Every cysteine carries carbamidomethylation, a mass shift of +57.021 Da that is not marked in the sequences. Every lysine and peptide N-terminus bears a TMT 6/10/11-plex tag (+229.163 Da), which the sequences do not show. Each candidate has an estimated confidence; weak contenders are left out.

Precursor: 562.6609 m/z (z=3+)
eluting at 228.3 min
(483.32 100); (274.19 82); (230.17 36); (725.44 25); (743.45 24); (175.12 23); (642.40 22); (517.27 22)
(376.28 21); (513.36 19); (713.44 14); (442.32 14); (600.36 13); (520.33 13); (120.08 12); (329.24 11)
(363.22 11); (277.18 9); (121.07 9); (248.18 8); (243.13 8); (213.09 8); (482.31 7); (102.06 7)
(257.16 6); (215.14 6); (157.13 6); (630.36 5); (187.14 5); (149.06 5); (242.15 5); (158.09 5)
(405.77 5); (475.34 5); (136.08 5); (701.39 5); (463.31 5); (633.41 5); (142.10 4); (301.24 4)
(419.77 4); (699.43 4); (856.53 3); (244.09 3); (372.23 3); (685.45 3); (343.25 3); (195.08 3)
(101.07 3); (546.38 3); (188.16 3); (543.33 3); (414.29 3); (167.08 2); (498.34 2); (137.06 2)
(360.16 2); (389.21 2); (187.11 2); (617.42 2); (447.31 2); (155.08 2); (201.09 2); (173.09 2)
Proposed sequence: VLAETLEALGADVR
Certainty: near certain, 99%
Monoisotopic mass: 1684.9562 Da; Share of listed intensity explained: 53%; Precursor neutral mass: 1684.961 Da; Peptide ends: one end was not made by the enzyme; Residues whose order the peaks leave open: G10-A11
Identified fragments:
102.06 → imm E
158.09 → y1-NH3
173.09 → int(AE-CO)
175.12 → y1
187.14 → int(TL-CO)
201.09 → int(AE)
215.14 → int(TL)
230.17 → whole tag
242.15 → int(ALG)
243.13 → int(LE)
244.09 → int(GAD)
257.16 → y2-NH3
274.19 → y2
301.24 → a1
329.24 → b1
389.21 → y3
442.32 → b2
513.36 → b3
517.27 → y5
630.36 → y6
642.40 → b4
701.39 → y7
725.44 → b5-H2O
743.45 → b5
856.53 → b6

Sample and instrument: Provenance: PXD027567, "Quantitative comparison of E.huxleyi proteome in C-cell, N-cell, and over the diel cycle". In terms of species, the sample is from Emiliania huxleyi. The enzyme used for digestion was trypsin. How were the spectra acquired? On Q Exactive HF, using HCD.